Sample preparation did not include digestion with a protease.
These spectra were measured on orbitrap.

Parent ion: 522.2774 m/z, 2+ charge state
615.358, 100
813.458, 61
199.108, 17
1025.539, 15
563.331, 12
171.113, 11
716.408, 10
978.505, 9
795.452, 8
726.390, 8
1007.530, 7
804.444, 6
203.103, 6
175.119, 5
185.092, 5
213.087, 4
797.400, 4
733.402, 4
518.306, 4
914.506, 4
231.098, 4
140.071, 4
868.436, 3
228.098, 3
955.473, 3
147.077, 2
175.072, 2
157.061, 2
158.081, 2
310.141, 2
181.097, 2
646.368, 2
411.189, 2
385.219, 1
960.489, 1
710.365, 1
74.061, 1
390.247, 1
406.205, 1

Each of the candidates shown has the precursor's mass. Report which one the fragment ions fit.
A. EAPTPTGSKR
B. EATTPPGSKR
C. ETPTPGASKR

Choice C (ETPTPGASKR). A count of matched b and y ions gives 3 for A, 3 for B and 8 for C.

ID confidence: 0.99
Labelled peaks:
immonium T 74.061
int. TP-CO 171.113
y1+ 175.119
int. TP-H2O 181.097
int. TP 199.108
a2+ 203.103
b2-H2O+ 213.087
b2+ 231.098
b3-H2O+ 310.141
y3+ 390.247
b4-H2O+ 411.189
y5+ 518.306
y6+ 615.358
y7+ 716.408
y8-H2O+ 795.452
y8+ 813.458
y9+ 914.506
Probable second peptide in the scan: SSASM[Oxidation]PYKR, charge 2, m/z 521.75; its peaks: b2+ 175.072, y4+ 563.331, y5+ 710.365, y6+ 797.400, y7+ 868.436, y8+ 955.473